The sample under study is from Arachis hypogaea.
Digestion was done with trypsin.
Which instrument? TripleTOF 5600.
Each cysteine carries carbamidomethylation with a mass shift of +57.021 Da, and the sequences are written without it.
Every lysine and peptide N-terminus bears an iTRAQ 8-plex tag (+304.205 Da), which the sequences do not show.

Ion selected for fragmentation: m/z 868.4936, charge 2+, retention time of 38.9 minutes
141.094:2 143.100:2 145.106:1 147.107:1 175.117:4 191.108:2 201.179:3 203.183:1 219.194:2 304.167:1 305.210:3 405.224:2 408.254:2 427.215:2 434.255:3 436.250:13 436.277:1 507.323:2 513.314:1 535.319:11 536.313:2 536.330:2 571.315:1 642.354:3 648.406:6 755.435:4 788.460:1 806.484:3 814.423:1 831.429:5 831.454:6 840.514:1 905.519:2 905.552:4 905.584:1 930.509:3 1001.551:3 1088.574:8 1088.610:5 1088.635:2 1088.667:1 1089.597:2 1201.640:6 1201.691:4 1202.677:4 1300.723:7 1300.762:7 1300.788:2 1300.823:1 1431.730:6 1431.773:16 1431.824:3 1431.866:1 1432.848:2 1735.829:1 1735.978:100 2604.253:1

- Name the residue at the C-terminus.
  R = arginine.

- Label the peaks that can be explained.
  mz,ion
175.12,y1 +R
405.22,y3 +MV
831.43,y7
930.51,y8 +V
1001.55,y9 +A
1088.57,y10 +S
1201.64,y11 +I
1300.72,y12 +V
436.25,b1 +M
535.32,b2 +V
648.41,b3 +I
806.48,b5 +SA
905.55,b6 +V
814.42,y7-NH3
642.35,y12-NH3^2
788.46,b5-H2O
408.25,a1
507.32,a2
427.22,PSIE internal
305.21,tag ion

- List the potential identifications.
  MVISAVPSIEMVR
Posterior probability: 99%
Other contenders: none in contention

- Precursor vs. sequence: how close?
  The theoretical m/z is 868.4912, which gives an error of +2.7 ppm.

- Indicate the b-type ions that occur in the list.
  b1, b2, b3, b5 and b6.